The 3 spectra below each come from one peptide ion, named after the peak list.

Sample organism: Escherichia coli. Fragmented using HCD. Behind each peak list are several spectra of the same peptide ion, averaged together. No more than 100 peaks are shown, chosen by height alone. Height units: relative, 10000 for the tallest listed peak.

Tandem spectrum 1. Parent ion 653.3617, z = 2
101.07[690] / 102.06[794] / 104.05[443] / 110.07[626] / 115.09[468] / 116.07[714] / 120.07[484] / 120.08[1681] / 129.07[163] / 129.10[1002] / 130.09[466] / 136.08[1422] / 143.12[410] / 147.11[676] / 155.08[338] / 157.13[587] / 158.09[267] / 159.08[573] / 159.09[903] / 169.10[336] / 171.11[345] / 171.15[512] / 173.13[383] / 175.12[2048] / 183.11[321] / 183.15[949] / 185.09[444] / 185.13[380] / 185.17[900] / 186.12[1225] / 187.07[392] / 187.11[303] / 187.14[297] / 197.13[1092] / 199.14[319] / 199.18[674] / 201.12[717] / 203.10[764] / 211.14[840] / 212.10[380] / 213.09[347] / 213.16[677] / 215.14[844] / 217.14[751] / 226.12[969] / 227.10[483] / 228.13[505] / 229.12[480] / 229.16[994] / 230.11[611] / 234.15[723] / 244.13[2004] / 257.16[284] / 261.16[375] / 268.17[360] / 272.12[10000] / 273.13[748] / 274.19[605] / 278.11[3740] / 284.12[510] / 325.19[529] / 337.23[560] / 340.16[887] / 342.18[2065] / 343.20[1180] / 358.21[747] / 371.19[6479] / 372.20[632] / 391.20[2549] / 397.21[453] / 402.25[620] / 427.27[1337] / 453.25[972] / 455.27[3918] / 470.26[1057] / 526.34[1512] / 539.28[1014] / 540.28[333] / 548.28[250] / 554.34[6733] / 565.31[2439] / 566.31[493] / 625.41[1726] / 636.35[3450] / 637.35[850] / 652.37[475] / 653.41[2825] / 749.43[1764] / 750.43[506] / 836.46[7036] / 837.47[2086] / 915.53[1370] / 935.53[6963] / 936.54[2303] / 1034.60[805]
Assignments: Imm-Q = 101.07; Imm-Y = 136.08; internal LA-CO = 157.13; y1-NH3+ = 158.09; internal VS-H2O = 169.10; internal VV-CO = 171.15; internal SL-CO = 173.13; y1+ = 175.12; internal SL-H2O = 183.11; internal LA = 185.13; internal LV-CO = 185.17; internal VS = 187.11; internal VV = 199.14; internal SL = 201.12; internal LV = 213.16; internal QV = 228.13; a2+ = 244.13; y2-NH3+ = 257.16; b2+ = 272.12; b2+ isotope = 273.13; y2+ = 274.19; a3+ = 343.20; b3+ = 371.19; b3+ isotope = 372.20; internal YQV = 391.20; y3+ = 402.25; b4+ = 470.26; b5-H2O+ = 539.28; b5-H2O+ isotope = 540.28; y4-NH3+ = 548.28; y4+ = 565.31; y4+ isotope = 566.31; y5+ = 636.35; y5+ isotope = 637.35; y6+ = 749.43; y6+ isotope = 750.43; y7+ = 836.46; y7+ isotope = 837.47; y8+ = 935.53; y8+ isotope = 936.54; y9+ = 1034.60
Proposed sequence: [Carbamyl]-DLVVSLAYQVR
How sure: confident, 99%

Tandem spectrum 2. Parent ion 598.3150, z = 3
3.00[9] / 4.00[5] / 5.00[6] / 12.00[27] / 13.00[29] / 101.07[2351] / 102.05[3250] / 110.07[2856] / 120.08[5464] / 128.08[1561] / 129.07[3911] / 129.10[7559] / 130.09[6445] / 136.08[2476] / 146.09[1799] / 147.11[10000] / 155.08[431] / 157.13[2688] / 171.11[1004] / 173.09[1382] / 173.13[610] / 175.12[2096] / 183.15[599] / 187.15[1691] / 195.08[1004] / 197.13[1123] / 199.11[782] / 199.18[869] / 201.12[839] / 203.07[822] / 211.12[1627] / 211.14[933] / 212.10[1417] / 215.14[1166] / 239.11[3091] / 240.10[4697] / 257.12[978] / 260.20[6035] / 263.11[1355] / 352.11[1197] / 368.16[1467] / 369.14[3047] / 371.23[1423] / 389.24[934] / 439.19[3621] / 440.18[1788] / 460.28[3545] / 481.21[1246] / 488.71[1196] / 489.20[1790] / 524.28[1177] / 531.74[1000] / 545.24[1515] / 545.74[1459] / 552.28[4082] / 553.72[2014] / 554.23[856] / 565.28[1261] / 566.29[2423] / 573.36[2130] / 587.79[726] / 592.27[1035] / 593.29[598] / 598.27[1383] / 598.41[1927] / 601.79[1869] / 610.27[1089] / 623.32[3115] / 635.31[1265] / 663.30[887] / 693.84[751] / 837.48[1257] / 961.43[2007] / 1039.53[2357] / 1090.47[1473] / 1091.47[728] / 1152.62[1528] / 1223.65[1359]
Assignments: a1+ = 101.07; Imm-E = 102.05; y1-H2O+ = 129.10; y1-NH3+ = 130.09; y1+ = 147.11; internal LS-CO = 173.13; internal LS = 201.12; internal SD = 203.07; b2-H2O+ = 239.11; b2-NH3+ = 240.10; b2+ = 257.12; y2+ = 260.20; b3-H2O+ = 368.16; b3-NH3+ = 369.14; y3-H2O+ = 371.23; y3+ = 389.24; b4-H2O+ = 439.19; b4-NH3+ = 440.18; y4+ = 460.28; b5-H2O+ = 552.28; y5+ = 573.36; b6-H2O+ = 623.32; y7+ = 837.48; y9+ = 1039.53; b10-NH3+ = 1090.47; b10-NH3+ isotope = 1091.47; y10+ = 1152.62; y11+ = 1223.65
Proposed sequence: QQEALALSDELIAELK plus a sodium ion in place of a proton (+21.982 Da), site not determined
How sure: confident, 99%

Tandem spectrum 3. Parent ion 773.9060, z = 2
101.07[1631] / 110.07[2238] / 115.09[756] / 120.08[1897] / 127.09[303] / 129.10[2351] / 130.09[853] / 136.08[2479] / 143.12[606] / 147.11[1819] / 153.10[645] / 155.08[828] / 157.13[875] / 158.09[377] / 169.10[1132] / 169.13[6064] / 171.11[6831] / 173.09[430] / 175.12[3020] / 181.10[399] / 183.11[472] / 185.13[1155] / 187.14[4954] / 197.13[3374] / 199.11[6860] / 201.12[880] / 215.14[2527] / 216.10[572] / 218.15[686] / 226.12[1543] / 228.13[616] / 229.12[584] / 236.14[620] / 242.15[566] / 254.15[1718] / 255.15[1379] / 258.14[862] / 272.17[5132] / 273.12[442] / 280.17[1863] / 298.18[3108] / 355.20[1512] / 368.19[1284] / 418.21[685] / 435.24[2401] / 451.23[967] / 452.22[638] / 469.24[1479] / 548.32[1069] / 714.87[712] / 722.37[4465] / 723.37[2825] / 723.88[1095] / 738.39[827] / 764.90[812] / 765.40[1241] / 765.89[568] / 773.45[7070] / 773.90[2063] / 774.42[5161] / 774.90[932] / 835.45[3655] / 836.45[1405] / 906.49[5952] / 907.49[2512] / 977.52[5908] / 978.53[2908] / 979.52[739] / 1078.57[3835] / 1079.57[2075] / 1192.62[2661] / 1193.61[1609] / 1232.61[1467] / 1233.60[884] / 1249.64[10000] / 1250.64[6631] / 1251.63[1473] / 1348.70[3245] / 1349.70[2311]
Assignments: Imm-Y = 136.08; internal TA-H2O = 155.08; internal AI-CO = 157.13; y1-NH3+ = 158.09; internal PV-CO = 169.13; a2+ = 171.11; internal TA = 173.09; y1+ = 175.12; b2-H2O+ = 181.10; internal AI = 185.13; internal PV = 197.13; b2+ = 199.11; internal NT = 216.10; internal PVG = 254.15; y2-NH3+ = 255.15; y2+ = 272.17; internal GNT = 273.12; b3-H2O+ = 280.17; b3+ = 298.18; b4+ = 355.20; internal PVGN = 368.19; y3-NH3+ = 418.21; y3+ = 435.24; b5-H2O+ = 451.23; b5-NH3+ = 452.22; b5+ = 469.24; y4+ = 548.32; y13-NH3++ = 714.87; y5+ = 722.37; y5+ isotope = 723.37; parent-H2O++ = 764.90; parent-NH3++ = 765.40; parent-NH3++ isotope = 765.89; parent++ = 773.90; y6+ = 835.45; y6+ isotope = 836.45; y7+ = 906.49; y7+ isotope = 907.49; y8+ = 977.52; y8+ isotope = 978.53; y8+ 2nd isotope = 979.52; y9+ = 1078.57; y9+ isotope = 1079.57; y10+ = 1192.62; y10+ isotope = 1193.61; y11-NH3+ = 1232.61; y11-NH3+ isotope = 1233.60; y11+ = 1249.64; y11+ isotope = 1250.64; y11+ 2nd isotope = 1251.63; y12+ = 1348.70; y12+ isotope = 1349.70
Proposed sequence: TPVGNTAAIC[Propionamide]IYPR
How sure: confident, 99%